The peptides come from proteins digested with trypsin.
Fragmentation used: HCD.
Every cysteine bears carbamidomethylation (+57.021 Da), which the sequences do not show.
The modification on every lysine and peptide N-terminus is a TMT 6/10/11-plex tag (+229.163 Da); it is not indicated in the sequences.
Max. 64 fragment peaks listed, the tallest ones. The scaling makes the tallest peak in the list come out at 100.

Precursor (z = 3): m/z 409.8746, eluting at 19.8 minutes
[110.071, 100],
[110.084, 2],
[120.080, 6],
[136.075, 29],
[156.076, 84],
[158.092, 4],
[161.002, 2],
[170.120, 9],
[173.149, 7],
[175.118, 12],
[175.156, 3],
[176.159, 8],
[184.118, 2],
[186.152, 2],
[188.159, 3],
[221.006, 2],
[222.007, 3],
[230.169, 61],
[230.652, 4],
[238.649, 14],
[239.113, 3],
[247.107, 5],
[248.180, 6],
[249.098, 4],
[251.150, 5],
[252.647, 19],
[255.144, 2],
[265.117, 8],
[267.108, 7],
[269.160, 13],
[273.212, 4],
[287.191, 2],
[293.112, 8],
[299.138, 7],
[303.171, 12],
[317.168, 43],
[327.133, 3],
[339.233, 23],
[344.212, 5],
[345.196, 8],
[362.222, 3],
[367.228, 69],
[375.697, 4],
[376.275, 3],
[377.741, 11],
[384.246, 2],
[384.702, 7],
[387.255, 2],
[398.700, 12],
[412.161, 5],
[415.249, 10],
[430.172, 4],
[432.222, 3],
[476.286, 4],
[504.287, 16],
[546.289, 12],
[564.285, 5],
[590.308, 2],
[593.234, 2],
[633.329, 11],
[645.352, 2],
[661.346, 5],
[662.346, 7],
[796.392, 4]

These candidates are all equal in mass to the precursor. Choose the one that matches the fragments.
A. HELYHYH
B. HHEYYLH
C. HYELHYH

B, i.e. HHEYYLH. Totals of matched b and y ions: 3 for A, 11 for B and 3 for C.

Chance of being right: 0.95
Explained peaks: imm. H = 110.071; y1 = 156.076; b1 = 367.228; cleaved tag = 230.169; b3^2 = 317.168; imm. Y = 136.075; a1 = 339.233; b2^2 = 252.647; b2 = 504.287; y2 = 269.160; b4^2 = 398.700; b3 = 633.329; int EY = 293.112; int EY-28 = 265.117; int YY-28 = 299.138; int HE = 267.108; int HEY-18 = 412.161; y2-18 = 251.150; int HE-18 = 249.098; int HEY = 430.172; b4 = 796.392; int HE-28 = 239.113; y3 = 432.222; int YY = 327.133; b1^2 = 184.118; int HEYY = 593.234